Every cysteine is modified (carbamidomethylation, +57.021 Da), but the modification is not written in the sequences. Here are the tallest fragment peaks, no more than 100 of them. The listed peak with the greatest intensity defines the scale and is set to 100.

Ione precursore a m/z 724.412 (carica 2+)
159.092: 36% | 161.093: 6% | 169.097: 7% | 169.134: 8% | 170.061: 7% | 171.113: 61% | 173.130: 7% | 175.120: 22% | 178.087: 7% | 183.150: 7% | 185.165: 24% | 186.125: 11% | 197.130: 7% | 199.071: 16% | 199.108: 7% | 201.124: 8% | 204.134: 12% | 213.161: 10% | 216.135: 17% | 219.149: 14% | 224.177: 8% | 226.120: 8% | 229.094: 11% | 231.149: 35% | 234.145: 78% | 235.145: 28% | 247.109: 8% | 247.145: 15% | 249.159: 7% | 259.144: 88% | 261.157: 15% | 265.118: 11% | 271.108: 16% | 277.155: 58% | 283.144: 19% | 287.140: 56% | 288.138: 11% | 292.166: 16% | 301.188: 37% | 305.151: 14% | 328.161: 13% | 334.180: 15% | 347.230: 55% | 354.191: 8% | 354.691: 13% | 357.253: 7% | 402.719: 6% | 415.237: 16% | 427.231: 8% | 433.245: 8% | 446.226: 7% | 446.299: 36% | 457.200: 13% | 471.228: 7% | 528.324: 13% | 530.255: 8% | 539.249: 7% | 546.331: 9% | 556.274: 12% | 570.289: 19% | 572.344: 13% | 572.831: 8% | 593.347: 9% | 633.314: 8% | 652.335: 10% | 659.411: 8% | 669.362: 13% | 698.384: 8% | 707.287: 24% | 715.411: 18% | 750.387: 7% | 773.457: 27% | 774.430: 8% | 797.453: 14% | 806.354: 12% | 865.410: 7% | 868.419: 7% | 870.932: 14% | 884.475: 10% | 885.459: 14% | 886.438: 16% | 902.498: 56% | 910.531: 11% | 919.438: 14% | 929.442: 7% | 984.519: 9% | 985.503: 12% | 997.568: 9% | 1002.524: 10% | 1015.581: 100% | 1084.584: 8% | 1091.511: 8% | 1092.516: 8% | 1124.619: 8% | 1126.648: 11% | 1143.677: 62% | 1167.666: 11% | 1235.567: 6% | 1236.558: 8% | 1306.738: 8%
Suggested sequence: (ac)-VYKLENNVVLSK - more likely than not, 65%
Neutral mass: 1446.809 Da
Fragment annotation:
234.145	y2 +SK
347.230	y3 +L
446.299	y4 +V
659.411	y6 +NV
773.457	y7 +N
902.498	y8 +E
1015.581	y9 +L
1143.677	y10 +K
572.344	y10++
1306.738	y11 +Y
305.151	b2 +(ac)-VY
433.245	b3 +K
546.331	b4 +L
1002.524	b8
216.135	y2-H2O
997.568	y9-H2O
1126.648	y10-NH3
287.140	b2-H2O
415.237	b3-H2O
528.324	b4-H2O
886.438	b7-NH3
984.519	b8-H2O
985.503	b8-NH3
277.155	a2
715.411	parent-H2O++
173.130	int. LS-CO
185.165	int. VL-CO
201.124	int. LS
213.161	int. VL
229.094	int. NN
292.166	int. YK
328.161	int. NNV
427.231	int. NNVV

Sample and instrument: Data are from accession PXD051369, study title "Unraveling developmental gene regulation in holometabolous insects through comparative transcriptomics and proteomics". The material is from Bombyx mori. Proteins were subjected to digestion with trypsin. Recorded with HCD fragmentation (instrument: Orbitrap Exploris 480).